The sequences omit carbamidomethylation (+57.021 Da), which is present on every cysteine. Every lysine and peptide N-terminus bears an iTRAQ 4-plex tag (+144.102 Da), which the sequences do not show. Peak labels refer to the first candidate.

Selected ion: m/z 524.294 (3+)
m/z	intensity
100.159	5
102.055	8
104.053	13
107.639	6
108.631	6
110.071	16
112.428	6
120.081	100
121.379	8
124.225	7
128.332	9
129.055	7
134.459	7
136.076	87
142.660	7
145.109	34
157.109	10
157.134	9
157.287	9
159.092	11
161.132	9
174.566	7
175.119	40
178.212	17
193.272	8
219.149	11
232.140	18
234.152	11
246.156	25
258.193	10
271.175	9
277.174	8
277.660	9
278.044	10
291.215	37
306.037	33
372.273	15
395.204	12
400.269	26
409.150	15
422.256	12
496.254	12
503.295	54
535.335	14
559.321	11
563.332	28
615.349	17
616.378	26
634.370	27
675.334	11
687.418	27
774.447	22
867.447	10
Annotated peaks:
  175.119 y1 +R
  503.295 y4 +SQI
  616.378 y5 +L
  687.418 y6 +A
  774.447 y7 +S
  258.193 b1 +I
  400.269 b3 +AA
  563.332 b4 +Y
  634.370 b5 +A
  157.109 y1-H2O
  271.175 y2-NH3
  372.273 a3
  535.335 a4
  136.076 Imm-Y
  145.109 whole tag
Proposed sequence: IAAYAYSALSQIR
Confidence: very high
Next best: -
Modifications: only the fixed ones; Chemical formula: C69[13C]3H115N18[15N]O20; Calculated monoisotopic mass: 1569.8637 Da; Bond coverage: 9 of 12; Observed mass: 1569.860 Da; Order taken from the database: S10-I12

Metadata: The sample was taken from Mus musculus. Conditions of this sample: material: sperm; itraq mix: Cmtm4 knockout and wild type. Proteins were cut into peptides with trypsin. What were the spectra measured on? Q Exactive.